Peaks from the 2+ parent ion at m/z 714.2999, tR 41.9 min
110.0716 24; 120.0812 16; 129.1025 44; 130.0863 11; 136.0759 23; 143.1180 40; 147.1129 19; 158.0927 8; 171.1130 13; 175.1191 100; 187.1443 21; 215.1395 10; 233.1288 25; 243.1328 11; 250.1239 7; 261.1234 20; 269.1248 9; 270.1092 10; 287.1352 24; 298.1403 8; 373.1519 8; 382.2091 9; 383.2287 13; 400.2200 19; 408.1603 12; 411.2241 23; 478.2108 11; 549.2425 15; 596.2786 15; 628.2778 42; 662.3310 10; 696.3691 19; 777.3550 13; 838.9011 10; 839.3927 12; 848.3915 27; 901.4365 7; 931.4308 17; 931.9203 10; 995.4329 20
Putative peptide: GDPYM[+15.9949]ADIANNCK - almost certain
PTMs: oxidation on M5; Theoretical neutral mass: 1426.5857 Da; Mass error: -0.3 ppm; Intensity explained: 39%; Bond coverage: 10 of 12; Organism: Ectocarpus siliculosus; Neutral mass: 1426.585 Da
Fragment assignments: 129.1025 [y1-18], 130.0863 [y1-17], 136.0759 [immonium Y], 147.1129 [y1], 250.1239 [y2], 270.1092 [b3], 408.1603 [int PYM[+15.9949]], 478.2108 [y4], 549.2425 [y5], 596.2786 [y11-64^2+], 628.2778 [y11^2+], 662.3310 [y6], 777.3550 [y7], 848.3915 [y8], 931.4308 [y9-64], 995.4329 [y9]

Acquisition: Organism of origin: Ectocarpus siliculosus. The proteins were cleaved with trypsin. Note that the data were acquired on Q Exactive HF-X with HCD fragmentation.